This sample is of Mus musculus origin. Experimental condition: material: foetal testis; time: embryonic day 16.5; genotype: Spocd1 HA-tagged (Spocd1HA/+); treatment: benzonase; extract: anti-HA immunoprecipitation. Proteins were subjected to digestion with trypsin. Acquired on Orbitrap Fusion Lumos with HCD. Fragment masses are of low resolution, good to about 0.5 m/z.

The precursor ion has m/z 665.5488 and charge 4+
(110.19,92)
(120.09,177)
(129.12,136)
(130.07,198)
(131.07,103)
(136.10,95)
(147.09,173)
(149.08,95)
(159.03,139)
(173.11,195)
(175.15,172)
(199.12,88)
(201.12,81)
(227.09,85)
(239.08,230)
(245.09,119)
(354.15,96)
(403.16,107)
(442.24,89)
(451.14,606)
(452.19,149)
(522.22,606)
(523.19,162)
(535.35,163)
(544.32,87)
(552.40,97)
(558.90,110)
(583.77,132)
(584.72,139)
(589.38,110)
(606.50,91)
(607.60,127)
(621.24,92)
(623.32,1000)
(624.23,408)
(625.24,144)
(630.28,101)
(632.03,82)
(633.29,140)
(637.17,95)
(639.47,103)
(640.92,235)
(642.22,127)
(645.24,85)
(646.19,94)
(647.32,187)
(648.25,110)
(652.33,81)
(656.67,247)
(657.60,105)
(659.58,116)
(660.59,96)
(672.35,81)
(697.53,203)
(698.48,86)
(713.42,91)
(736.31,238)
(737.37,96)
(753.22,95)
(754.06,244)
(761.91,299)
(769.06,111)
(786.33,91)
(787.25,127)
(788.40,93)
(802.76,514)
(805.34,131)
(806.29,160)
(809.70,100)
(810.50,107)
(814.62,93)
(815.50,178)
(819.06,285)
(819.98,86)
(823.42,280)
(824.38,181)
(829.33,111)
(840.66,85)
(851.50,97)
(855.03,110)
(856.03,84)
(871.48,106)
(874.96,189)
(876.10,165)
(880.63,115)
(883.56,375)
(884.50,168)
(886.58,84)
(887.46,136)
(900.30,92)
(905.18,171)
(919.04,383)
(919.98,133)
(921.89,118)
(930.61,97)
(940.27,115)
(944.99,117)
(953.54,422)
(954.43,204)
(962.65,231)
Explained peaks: 175.15 y1 | 451.14 y3 | 522.22 y4 | 623.32 y5 | 736.31 y6 | 823.42 y7 | 880.63 y15++ | 239.08 b2 | 354.15 b3 | 900.30 b8 | 761.91 b13++ | 855.03 b14++ | 883.56 b15++ | 919.04 b16++ | 962.65 b17++ | 953.54 b17-H2O++ | 786.33 b7 or b21+++ | 120.09 F immonium | 159.03 W immonium | 452.19 y3 M+1 | 523.19 y4 M+1 | 624.23 y5 M+1 | 737.37 y6 M+1 | 824.38 y7 M+1
Plausible peptides:
- THDGTC[+57.0215]NNLQHPM[+15.9949]WGASLTAFER, secure
PTMs: carbamidomethylation on C6 and oxidation on M13
Calculated mass: 2658.1704 Da
Bonds covered: 12 of 22
Organism: Mus musculus